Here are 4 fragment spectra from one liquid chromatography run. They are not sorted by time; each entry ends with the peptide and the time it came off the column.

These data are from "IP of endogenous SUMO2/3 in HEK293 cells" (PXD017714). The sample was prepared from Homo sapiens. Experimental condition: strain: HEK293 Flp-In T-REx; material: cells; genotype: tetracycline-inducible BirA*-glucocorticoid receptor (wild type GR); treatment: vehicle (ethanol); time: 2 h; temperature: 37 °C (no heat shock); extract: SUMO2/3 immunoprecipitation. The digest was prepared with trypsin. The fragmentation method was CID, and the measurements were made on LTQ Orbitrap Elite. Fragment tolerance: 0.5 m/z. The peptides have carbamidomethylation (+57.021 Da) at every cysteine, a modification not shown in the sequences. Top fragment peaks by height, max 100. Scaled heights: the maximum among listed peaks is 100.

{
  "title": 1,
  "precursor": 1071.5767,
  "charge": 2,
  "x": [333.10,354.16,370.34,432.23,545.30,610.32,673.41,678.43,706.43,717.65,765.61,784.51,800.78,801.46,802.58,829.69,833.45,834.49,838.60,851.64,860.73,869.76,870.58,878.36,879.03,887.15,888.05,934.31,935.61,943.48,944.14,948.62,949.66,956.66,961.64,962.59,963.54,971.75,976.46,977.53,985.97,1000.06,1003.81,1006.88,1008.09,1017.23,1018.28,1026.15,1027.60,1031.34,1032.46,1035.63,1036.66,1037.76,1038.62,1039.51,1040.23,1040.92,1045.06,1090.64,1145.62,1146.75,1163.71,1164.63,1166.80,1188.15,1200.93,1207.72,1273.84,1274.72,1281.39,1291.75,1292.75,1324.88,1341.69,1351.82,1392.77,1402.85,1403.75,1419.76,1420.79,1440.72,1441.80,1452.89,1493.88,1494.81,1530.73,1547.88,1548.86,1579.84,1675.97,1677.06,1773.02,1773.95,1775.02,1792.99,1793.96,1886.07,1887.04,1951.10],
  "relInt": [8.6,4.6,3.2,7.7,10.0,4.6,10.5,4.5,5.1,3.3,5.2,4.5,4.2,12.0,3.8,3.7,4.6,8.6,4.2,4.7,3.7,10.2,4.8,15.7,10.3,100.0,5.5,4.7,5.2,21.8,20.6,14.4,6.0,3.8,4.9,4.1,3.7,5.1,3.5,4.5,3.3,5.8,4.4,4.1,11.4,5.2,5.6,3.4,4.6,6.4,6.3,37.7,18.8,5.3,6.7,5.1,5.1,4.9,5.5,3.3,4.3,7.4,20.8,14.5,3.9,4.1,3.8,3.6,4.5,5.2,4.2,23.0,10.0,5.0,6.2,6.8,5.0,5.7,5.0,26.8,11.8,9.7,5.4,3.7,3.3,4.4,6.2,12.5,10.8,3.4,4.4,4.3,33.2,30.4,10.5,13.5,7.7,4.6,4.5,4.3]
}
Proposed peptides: {"QKLPQQQQQSFQQLVSAR": 0.99}
Peak assignments: 887.15 -> y15 2+, 1035.63 -> y9, 1773.02 -> y15, 1773.95 -> y15 isotope, 1419.76 -> y12, 1291.75 -> y11, 943.48 -> y16 2+, 1163.71 -> y10, 1036.66 -> y9 isotope, 1164.63 -> y10 isotope, 948.62 -> y8, 1792.99 -> b15-NH3, 1547.88 -> y13, 801.46 -> y7, 1420.79 -> y12 isotope, 1548.86 -> y13 isotope, 673.41 -> y6, 545.30 -> y5, 1292.75 -> y11 isotope, 333.10 -> y3, 834.49 -> b7-NH3, 432.23 -> y4, 1793.96 -> b15-NH3 isotope, 1146.75 -> y10-NH3, 1341.69 -> b11, 949.66 -> y8 isotope, 1402.85 -> y12-NH3, 1274.72 -> y11-NH3, 706.43 -> b6-NH3, 1403.75 -> y12-NH3 isotope, 961.64 -> b8-H2O, 851.64 -> b7, 833.45 -> b7-H2O, 1886.07 -> y16, 1887.04 -> y16 isotope, 784.51 -> y7-NH3, 1675.97 -> y14, 1951.10 -> b17-NH3, 1677.06 -> y14 isotope, 1145.62 -> y10-H2O, 838.60 -> y14 2+, 802.58 -> y7 isotope, 1579.84 -> b13-H2O, 1090.64 -> b9-NH3, 370.34 -> b3
Retention time: 30.6 min

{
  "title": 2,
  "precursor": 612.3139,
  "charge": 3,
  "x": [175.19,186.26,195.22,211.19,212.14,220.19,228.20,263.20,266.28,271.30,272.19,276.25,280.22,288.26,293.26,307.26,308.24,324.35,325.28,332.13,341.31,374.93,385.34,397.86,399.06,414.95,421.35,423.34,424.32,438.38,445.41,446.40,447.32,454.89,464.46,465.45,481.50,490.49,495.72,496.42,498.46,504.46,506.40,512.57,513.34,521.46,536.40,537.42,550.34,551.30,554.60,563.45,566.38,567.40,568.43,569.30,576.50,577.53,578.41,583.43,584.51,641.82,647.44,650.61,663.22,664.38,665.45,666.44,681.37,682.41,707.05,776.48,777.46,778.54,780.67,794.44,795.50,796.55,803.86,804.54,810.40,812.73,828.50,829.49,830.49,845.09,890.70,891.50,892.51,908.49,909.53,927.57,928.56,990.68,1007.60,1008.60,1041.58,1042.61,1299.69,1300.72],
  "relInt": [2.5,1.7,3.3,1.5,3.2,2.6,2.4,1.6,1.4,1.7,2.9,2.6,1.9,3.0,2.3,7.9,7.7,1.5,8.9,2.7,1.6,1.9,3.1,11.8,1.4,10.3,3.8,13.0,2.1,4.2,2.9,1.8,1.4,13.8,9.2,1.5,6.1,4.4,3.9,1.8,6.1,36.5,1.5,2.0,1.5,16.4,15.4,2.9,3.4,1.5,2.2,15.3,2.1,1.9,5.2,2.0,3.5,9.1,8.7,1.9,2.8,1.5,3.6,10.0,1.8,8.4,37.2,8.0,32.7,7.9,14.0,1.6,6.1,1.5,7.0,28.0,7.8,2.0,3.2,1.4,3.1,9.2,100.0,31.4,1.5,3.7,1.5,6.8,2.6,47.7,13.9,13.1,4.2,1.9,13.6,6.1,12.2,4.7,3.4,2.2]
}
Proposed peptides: {"NPPSGDLLNVYELFEK": 0.99}
Peak assignments: 828.50 -> y6, 908.49 -> b9, 665.45 -> y5, 504.46 -> b10 2+, 681.37 -> b7, 829.49 -> y6 isotope, 794.44 -> b8, 521.46 -> y8 2+, 536.40 -> y4, 707.05 -> b13 2+, 454.89 -> b9 2+, 1007.60 -> b10, 927.57 -> y7, 423.34 -> y3, 1041.58 -> y8, 397.86 -> b8 2+, 414.95 -> y6 2+, 650.61 -> b12 2+, 464.46 -> y7 2+, 812.73 -> y14 2+, 664.38 -> b7-NH3, 666.44 -> y5 isotope, 682.41 -> b7 isotope, 795.50 -> b8 isotope, 780.67 -> b14 2+, 891.50 -> b9-NH3, 777.46 -> b8-NH3, 1008.60 -> b10 isotope, 568.43 -> b6, 1042.61 -> y8 isotope, 928.56 -> y7 isotope, 845.09 -> b15 2+, 647.44 -> y5-H2O, 1299.69 -> b12, 550.34 -> b6-H2O, 195.22 -> b2-NH3, 212.14 -> b2, 810.40 -> y6-H2O, 537.42 -> y4 isotope, 276.25 -> y2, 892.51 -> b9-NH3 isotope, 1300.72 -> b12 isotope, 424.32 -> y3 isotope, 569.30 -> b6 isotope, 551.30 -> b6-H2O isotope, 778.54 -> b8-NH3 isotope
Retention time: 52.9 min

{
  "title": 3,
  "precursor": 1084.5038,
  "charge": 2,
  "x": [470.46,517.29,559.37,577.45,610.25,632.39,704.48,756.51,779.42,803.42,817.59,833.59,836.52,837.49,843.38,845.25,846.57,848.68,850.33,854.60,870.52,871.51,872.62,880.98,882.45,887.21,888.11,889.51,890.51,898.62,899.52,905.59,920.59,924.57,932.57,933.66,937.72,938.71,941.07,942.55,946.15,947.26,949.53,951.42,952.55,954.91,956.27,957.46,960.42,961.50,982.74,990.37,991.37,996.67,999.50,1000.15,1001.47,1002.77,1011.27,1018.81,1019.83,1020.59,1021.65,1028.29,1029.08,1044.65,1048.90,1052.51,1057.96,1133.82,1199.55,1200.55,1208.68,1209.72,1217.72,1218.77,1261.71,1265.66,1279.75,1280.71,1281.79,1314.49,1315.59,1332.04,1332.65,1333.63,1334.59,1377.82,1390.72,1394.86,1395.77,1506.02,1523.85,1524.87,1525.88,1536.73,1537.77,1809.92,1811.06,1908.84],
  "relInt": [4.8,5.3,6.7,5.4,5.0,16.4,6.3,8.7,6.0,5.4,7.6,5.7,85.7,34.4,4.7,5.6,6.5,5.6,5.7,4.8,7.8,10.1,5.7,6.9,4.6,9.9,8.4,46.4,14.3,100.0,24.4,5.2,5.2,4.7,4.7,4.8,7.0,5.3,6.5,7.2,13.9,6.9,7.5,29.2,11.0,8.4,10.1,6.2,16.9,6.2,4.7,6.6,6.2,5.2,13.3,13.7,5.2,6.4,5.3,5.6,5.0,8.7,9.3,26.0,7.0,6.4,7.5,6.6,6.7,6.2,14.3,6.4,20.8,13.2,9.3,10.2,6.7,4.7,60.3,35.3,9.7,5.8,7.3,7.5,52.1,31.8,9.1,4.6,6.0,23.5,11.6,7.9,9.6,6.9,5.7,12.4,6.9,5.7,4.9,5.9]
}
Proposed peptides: {"IGSDGSQEDAKEDGFGSEVIK": 0.99}
Peak assignments: 898.62 -> y17 2+, 836.52 -> y8, 1279.75 -> y12, 1332.65 -> b13, 889.51 -> b9, 1280.71 -> y12 isotope, 837.49 -> y8 isotope, 1333.63 -> b13 isotope, 951.42 -> y9, 1028.29 -> y20 2+, 1394.86 -> y13, 1208.68 -> y11, 960.42 -> b10, 632.39 -> y6, 1199.55 -> b12-H2O, 890.51 -> b9 isotope, 999.50 -> y19 2+, 1209.72 -> y11 isotope, 1536.73 -> b15, 1395.77 -> y13 isotope, 952.55 -> y9 isotope, 871.51 -> b9-H2O, 956.27 -> y18 2+, 1523.85 -> y14, 1217.72 -> b12, 756.51 -> b8-H2O, 954.91 -> b19 2+, 1315.59 -> b13-NH3, 942.55 -> b10-H2O, 1537.77 -> b15 isotope, 1524.87 -> y14 isotope, 1261.71 -> y12-H2O, 961.50 -> b10 isotope, 779.42 -> y7, 1908.84 -> b19, 1809.92 -> b18, 872.62 -> b9-H2O isotope, 517.29 -> b6, 1811.06 -> b18 isotope, 470.46 -> y4-H2O, 1377.82 -> y13-NH3
Retention time: 27.4 min

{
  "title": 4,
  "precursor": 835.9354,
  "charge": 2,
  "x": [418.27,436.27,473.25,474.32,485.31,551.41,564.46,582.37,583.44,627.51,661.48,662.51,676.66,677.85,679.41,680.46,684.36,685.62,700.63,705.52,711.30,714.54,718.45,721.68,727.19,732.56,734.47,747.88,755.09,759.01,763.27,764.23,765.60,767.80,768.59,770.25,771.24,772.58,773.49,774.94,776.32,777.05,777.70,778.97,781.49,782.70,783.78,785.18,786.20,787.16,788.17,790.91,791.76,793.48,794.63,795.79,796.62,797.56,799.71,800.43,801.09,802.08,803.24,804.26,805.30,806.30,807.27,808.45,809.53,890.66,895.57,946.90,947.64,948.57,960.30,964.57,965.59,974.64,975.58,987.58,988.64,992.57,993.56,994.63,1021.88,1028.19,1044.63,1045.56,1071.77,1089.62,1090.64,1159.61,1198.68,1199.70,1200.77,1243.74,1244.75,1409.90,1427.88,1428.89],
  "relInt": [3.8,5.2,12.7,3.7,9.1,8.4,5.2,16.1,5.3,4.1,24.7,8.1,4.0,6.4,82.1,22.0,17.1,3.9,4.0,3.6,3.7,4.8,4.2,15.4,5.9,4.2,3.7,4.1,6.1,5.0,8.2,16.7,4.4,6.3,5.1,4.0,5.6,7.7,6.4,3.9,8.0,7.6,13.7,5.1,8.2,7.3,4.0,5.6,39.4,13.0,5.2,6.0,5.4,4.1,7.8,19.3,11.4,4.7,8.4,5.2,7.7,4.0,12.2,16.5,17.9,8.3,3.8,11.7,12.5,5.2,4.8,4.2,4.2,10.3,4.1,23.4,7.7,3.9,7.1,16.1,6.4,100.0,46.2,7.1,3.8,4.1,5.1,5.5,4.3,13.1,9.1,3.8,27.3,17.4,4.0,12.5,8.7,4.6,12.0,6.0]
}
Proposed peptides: {"TQSRPGGPPNPPGPSPK": 0.99}
Peak assignments: 992.57 -> b10, 679.41 -> y7, 993.56 -> b10 isotope, 1198.68 -> y13, 661.48 -> y7-H2O, 964.57 -> a10, 680.46 -> y7 isotope, 1199.70 -> y13 isotope, 684.36 -> b7, 582.37 -> y6, 987.58 -> y10, 721.68 -> y15 2+, 1089.62 -> b11, 473.25 -> b4, 1243.74 -> b13, 1427.88 -> b15, 485.31 -> y5, 1090.64 -> b11 isotope, 1244.75 -> b13 isotope, 551.41 -> y12 2+, 781.49 -> b8, 662.51 -> y7-H2O isotope, 975.58 -> b10-NH3, 988.64 -> y10 isotope, 1428.89 -> b15 isotope, 583.44 -> y6 isotope, 564.46 -> y6-H2O, 1044.63 -> y11, 627.51 -> b6, 793.48 -> y8, 474.32 -> b4 isotope
Retention time: 16.1 min